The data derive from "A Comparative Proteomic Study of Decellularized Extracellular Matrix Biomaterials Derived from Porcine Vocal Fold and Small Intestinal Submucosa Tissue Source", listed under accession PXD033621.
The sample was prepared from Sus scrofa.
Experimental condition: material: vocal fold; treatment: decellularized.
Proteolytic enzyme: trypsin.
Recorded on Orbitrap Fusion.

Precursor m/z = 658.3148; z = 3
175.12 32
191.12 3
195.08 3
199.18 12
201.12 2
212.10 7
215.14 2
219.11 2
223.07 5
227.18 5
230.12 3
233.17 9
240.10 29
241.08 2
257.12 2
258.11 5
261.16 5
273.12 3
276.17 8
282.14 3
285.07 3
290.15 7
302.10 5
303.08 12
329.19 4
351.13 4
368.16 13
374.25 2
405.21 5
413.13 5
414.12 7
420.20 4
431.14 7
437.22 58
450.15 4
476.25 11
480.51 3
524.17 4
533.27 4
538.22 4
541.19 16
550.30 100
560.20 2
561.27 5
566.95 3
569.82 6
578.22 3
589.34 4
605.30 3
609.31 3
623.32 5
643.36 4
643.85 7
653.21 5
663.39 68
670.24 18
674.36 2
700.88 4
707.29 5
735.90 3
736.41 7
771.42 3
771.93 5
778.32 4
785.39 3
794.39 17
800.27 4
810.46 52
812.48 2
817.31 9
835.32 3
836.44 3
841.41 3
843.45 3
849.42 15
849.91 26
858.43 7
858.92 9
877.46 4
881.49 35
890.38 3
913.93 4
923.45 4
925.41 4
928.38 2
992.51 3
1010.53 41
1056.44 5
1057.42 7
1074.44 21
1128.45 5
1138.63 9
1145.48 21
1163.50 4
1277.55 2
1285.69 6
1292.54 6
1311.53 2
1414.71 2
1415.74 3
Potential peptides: no peptide assigned